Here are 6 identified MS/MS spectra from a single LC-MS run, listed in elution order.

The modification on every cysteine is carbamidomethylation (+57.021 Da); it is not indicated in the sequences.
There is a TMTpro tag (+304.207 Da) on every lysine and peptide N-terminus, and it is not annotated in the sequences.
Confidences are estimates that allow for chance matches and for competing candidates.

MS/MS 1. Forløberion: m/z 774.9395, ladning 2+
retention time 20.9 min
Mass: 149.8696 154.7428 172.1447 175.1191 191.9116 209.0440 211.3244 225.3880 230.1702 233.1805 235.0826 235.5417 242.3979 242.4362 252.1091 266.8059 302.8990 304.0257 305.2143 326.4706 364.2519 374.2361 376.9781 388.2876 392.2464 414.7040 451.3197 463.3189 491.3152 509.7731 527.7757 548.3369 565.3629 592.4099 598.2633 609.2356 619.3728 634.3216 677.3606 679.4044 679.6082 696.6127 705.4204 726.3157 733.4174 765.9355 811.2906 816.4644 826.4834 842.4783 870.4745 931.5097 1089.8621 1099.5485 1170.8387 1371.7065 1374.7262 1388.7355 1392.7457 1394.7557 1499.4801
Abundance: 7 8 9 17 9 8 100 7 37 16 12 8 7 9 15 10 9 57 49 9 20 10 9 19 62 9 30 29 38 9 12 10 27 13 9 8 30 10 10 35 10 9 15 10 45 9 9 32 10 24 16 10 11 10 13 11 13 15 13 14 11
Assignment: SVQNHNNK
Confidence: almost certain
Not ruled out: none close
Modifications: only the fixed ones | Backbone bonds with an ion: 7 of 7
Peaks accounted for:
| m/z | ion |
|---|---|
| 305.2143 | cleaved tag |
| 364.2519 | a1 |
| 392.2464 | b1 |
| 451.3197 | y1 |
| 463.3189 | a2 |
| 491.3152 | b2 |
| 548.3369 | y2-NH3 |
| 565.3629 | y2 |
| 619.3728 | b3 |
| 679.4044 | y3 |
| 705.4204 | a4 |
| 733.4174 | b4 |
| 765.9355 | precursor-H2O++ |
| 816.4644 | y4 |
| 842.4783 | a5 |
| 870.4745 | b5 |

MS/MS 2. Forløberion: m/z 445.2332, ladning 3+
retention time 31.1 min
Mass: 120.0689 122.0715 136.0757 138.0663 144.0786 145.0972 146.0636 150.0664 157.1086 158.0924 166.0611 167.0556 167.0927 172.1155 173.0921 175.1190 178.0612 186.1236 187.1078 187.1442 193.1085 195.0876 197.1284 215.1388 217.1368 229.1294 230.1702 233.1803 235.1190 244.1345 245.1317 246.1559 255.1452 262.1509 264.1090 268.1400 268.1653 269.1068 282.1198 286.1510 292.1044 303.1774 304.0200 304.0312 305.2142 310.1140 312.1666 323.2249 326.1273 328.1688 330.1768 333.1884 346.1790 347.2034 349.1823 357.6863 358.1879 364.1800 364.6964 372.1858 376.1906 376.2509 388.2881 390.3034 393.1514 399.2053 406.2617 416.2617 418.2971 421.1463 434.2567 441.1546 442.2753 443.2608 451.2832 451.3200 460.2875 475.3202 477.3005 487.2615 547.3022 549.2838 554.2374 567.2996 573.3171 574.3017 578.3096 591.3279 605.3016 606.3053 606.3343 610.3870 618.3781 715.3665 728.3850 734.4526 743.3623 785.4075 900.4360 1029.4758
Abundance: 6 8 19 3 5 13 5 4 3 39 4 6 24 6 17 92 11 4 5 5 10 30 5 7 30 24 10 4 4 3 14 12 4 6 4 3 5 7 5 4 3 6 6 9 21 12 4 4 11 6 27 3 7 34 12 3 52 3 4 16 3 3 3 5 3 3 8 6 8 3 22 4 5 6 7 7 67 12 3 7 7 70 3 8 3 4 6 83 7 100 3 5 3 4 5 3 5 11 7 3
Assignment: EDGHMITAR
Confidence: almost certain
Not ruled out: none close
Modifications: only the fixed ones | Backbone bonds with an ion: 8 of 8
Peaks accounted for:
| m/z | ion |
|---|---|
| 145.0972 | int TA-CO |
| 157.1086 | y1-H2O |
| 158.0924 | y1-NH3 |
| 167.0927 | int GH-CO |
| 173.0921 | int TA |
| 175.1190 | y1 |
| 187.1442 | int IT-CO |
| 195.0876 | int GH |
| 197.1284 | int IT-H2O |
| 215.1388 | int IT |
| 217.1368 | int MI-CO |
| 229.1294 | y2-NH3 |
| 245.1317 | int MI |
| 246.1559 | y2 |
| 269.1068 | int HM |
| 305.2142 | cleaved tag |
| 310.1140 | int DGH |
| 326.1273 | int GHM |
| 328.1688 | int MIT-H2O |
| 330.1768 | y3-NH3 |
| 346.1790 | int MIT |
| 347.2034 | y3 |
| 364.6964 | y6++ |
| 372.1858 | b4++ |
| 406.2617 | a1 |
| 434.2567 | b1 |
| 441.1546 | int DGHM |
| 442.2753 | y4-H2O |
| 443.2608 | y4-NH3 |
| 460.2875 | y4 |
| 549.2838 | b2 |
| 573.3171 | y5-H2O |
| 574.3017 | y5-NH3 |
| 578.3096 | a3 |
| 591.3279 | y5 |
| 606.3053 | b3 |
| 715.3665 | a4 |
| 728.3850 | y6 |
| 743.3623 | b4 |
| 785.4075 | y7 |
| 900.4360 | y8 |

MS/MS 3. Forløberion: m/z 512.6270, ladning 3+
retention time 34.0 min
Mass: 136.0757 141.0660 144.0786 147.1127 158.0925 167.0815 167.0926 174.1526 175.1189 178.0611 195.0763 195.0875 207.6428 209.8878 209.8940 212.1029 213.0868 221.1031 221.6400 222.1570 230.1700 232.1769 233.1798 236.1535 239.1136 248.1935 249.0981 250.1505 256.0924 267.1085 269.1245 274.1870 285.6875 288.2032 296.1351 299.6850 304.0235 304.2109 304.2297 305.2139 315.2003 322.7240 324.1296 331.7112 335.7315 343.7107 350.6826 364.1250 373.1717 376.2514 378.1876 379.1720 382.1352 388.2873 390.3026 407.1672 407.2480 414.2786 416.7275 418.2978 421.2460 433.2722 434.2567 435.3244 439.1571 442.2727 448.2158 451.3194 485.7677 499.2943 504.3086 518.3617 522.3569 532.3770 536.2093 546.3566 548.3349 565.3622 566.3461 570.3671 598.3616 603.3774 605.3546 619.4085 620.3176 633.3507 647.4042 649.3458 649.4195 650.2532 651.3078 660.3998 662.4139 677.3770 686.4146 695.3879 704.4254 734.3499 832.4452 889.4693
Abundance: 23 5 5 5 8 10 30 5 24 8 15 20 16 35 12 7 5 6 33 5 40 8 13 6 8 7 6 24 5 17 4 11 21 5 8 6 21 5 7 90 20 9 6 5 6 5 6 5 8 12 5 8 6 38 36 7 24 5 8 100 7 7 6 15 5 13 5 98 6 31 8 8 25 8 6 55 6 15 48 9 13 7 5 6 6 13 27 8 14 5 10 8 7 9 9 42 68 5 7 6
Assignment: LQTGHEDK
Confidence: almost certain
Not ruled out: none close
Modifications: only the fixed ones | Backbone bonds with an ion: 7 of 7
Peaks accounted for:
| m/z | ion |
|---|---|
| 296.1351 | int TGH |
| 305.2139 | cleaved tag |
| 324.1296 | int GHE |
| 364.1250 | int HED-H2O |
| 382.1352 | int HED |
| 390.3026 | a1 |
| 416.7275 | y4++ |
| 418.2978 | b1 |
| 421.2460 | b5++ |
| 439.1571 | int GHED |
| 451.3194 | y1 |
| 485.7677 | b6++ |
| 518.3617 | a2 |
| 546.3566 | b2 |
| 548.3349 | y2-H2O |
| 566.3461 | y2 |
| 619.4085 | a3 |
| 647.4042 | b3 |
| 677.3770 | y3-H2O |
| 686.4146 | b4-H2O |
| 695.3879 | y3 |
| 704.4254 | b4 |
| 832.4452 | y4 |
| 889.4693 | y5 |

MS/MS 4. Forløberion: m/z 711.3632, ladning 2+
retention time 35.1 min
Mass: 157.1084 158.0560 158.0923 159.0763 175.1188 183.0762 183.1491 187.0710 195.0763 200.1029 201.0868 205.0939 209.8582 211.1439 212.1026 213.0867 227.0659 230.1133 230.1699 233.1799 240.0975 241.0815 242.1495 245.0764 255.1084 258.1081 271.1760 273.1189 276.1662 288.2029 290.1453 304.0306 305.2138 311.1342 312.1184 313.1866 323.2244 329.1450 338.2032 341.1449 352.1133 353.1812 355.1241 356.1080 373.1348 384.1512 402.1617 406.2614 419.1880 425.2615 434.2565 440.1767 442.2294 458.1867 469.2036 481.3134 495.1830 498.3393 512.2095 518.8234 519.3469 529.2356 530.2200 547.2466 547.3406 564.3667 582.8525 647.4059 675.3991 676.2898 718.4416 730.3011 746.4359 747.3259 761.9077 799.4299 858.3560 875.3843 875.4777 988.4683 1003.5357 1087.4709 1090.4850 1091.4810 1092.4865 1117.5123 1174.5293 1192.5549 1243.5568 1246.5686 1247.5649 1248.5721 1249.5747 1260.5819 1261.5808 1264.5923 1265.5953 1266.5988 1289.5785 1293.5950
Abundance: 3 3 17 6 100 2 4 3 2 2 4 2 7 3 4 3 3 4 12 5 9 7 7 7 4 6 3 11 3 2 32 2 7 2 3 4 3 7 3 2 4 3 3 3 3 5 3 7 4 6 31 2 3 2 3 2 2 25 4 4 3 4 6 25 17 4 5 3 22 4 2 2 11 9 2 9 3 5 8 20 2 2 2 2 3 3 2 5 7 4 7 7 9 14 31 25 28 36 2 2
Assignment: ELQAEQEDR
Confidence: almost certain
Not ruled out: none close
Modifications: only the fixed ones | Backbone bonds with an ion: 8 of 8
Peaks accounted for:
| m/z | ion |
|---|---|
| 157.1084 | y1-H2O |
| 158.0923 | y1-NH3 |
| 175.1188 | y1 |
| 183.0762 | int AE-H2O |
| 200.1029 | int QA |
| 201.0868 | int AE |
| 227.0659 | int ED-H2O |
| 230.1133 | int EQ-CO |
| 240.0975 | int EQ-H2O |
| 242.1495 | int LQ |
| 245.0764 | int ED |
| 258.1081 | int EQ |
| 273.1189 | y2-NH3 |
| 290.1453 | y2 |
| 305.2138 | cleaved tag |
| 311.1342 | int QAE-H2O |
| 313.1866 | int LQA |
| 329.1450 | int QAE |
| 355.1241 | int QED-H2O |
| 373.1348 | int QED |
| 402.1617 | y3-NH3 |
| 406.2614 | a1 |
| 419.1880 | y3 |
| 434.2565 | b1 |
| 442.2294 | int LQAE |
| 458.1867 | int AEQE |
| 519.3469 | a2 |
| 529.2356 | y4-H2O |
| 530.2200 | y4-NH3 |
| 547.2466 | y4 |
| 547.3406 | b2 |
| 647.4059 | a3 |
| 675.3991 | b3 |
| 676.2898 | y5 |
| 718.4416 | a4 |
| 730.3011 | y6-NH3 |
| 746.4359 | b4 |
| 747.3259 | y6 |
| 858.3560 | y7-NH3 |
| 875.3843 | y7 |
| 875.4777 | b5 |
| 988.4683 | y8 |
| 1003.5357 | b6 |

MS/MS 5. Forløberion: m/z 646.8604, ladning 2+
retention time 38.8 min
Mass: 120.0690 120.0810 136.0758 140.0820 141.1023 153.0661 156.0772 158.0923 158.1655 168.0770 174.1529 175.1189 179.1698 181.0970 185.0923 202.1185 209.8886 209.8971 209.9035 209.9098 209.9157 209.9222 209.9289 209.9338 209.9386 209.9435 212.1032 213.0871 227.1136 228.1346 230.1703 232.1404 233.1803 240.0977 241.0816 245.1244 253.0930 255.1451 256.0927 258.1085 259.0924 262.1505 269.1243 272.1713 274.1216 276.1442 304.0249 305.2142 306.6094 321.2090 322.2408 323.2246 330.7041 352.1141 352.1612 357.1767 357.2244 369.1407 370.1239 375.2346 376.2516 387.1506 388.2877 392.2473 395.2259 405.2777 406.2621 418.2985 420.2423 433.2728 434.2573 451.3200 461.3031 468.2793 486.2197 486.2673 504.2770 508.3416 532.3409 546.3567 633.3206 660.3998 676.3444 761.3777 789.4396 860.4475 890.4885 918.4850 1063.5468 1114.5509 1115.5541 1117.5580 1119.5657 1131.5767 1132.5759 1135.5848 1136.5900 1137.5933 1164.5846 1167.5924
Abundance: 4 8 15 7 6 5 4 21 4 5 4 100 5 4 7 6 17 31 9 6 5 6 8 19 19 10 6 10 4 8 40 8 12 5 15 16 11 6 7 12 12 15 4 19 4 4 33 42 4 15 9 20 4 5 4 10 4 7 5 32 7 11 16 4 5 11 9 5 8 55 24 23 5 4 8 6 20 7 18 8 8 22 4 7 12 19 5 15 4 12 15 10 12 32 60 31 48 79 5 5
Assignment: QVQEEISR
Confidence: almost certain
Not ruled out: none close
Modifications: only the fixed ones | Backbone bonds with an ion: 7 of 7
Peaks accounted for:
| m/z | ion |
|---|---|
| 158.0923 | y1-NH3 |
| 175.1189 | y1 |
| 245.1244 | y2-NH3 |
| 262.1505 | y2 |
| 305.2142 | cleaved tag |
| 357.1767 | int VQE |
| 357.2244 | y3-H2O |
| 369.1407 | int QEE-H2O |
| 375.2346 | y3 |
| 387.1506 | int QEE |
| 405.2777 | a1 |
| 433.2728 | b1 |
| 486.2197 | int VQEE |
| 486.2673 | y4-H2O |
| 504.2770 | y4 |
| 532.3409 | b2 |
| 633.3206 | y5 |
| 660.3998 | b3 |
| 761.3777 | y6 |
| 789.4396 | b4 |
| 860.4475 | y7 |
| 890.4885 | a5 |
| 918.4850 | b5 |

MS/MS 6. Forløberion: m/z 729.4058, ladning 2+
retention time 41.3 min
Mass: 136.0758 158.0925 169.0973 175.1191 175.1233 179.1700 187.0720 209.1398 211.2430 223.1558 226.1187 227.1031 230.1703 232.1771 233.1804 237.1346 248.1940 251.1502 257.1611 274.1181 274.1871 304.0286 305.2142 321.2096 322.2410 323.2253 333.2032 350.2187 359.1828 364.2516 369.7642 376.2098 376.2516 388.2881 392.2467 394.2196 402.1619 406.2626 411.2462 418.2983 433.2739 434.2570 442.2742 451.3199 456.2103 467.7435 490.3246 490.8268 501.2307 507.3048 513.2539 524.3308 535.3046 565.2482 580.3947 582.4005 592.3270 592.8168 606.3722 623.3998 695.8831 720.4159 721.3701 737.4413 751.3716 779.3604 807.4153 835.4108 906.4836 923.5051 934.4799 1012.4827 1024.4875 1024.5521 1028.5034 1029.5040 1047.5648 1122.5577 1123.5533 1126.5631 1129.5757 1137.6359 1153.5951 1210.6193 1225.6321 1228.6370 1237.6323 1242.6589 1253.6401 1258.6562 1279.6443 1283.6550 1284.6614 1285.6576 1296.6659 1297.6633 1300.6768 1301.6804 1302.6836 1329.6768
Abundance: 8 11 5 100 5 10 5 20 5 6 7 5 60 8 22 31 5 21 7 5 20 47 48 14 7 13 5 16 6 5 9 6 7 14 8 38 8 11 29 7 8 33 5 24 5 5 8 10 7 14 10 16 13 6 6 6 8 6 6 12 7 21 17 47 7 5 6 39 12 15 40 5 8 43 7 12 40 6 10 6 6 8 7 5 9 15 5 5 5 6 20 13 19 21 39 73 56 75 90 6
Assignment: ETGENVLHVR
Confidence: almost certain
Not ruled out: none close
Modifications: only the fixed ones | Backbone bonds with an ion: 9 of 9
Peaks accounted for:
| m/z | ion |
|---|---|
| 158.0925 | y1-NH3 |
| 175.1191 | y1 |
| 257.1611 | y2-NH3 |
| 274.1871 | y2 |
| 305.2142 | cleaved tag |
| 350.2187 | int VLH |
| 394.2196 | y3-NH3 |
| 402.1619 | int TGEN |
| 406.2626 | a1 |
| 411.2462 | y3 |
| 434.2570 | b1 |
| 507.3048 | a2 |
| 524.3308 | y4 |
| 535.3046 | b2 |
| 592.3270 | b3 |
| 592.8168 | b8++ |
| 606.3722 | y5-NH3 |
| 623.3998 | y5 |
| 720.4159 | y6-NH3 |
| 721.3701 | b4 |
| 737.4413 | y6 |
| 807.4153 | a5 |
| 835.4108 | b5 |
| 906.4836 | y8-NH3 |
| 923.5051 | y8 |
| 934.4799 | b6 |
| 1024.5521 | y9 |
| 1047.5648 | b7 |

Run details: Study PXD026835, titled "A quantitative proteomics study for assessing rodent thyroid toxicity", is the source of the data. In terms of species, the sample is from Rattus norvegicus. Recorded for this sample: strain: Wistar (RjHan:WI), male; material: liver; fraction: 2. The digesting enzyme was trypsin. Instrument and fragmentation method: Q Exactive HF, HCD.